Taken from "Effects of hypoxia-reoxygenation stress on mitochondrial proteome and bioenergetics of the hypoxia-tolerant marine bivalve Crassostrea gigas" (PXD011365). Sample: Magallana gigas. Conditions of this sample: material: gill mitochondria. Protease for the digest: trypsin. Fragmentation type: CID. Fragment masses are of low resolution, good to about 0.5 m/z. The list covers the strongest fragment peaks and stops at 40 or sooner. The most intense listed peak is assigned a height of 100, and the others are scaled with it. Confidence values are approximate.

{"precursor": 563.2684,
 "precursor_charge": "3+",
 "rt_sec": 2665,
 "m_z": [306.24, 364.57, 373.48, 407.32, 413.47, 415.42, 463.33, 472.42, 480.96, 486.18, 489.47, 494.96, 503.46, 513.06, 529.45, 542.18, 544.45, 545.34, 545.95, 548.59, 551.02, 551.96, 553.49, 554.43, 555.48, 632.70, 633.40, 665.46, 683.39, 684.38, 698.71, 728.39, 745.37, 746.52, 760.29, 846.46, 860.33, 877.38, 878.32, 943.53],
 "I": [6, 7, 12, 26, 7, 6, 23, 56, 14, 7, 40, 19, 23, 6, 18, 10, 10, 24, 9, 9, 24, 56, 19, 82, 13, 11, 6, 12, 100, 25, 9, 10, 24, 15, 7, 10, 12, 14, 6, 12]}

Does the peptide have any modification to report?
Nope.

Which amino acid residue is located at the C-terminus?
The residue is arginine (R).

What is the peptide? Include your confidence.
KYGPANNPYEFTMR
Conf.: 99%
Not ruled out: n/a

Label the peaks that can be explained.
306.24 -> y2 | 373.48 -> b7²⁺ | 407.32 -> y3 | 463.33 -> y7-H2O²⁺ | 472.42 -> y7²⁺ | 503.46 -> b9²⁺ | 529.45 -> y8²⁺ | 554.43 -> y4 | 555.48 -> y4+i | 665.46 -> y5-H2O | 683.39 -> y5 | 684.38 -> y5+i | 728.39 -> b7-NH3 | 745.37 -> b7 | 846.46 -> y6 | 943.53 -> y7

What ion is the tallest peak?
The signal at m/z 683.39 corresponds to y5, namely the last 5 residues (EFTMR), charge 1+.

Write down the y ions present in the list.
y2, y3, y4, y5, y6, y7 and y8.

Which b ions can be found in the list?
b7 and b9.

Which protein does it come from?
Uncharacterized protein (A0A8W8N0B3), residues 10 to 23.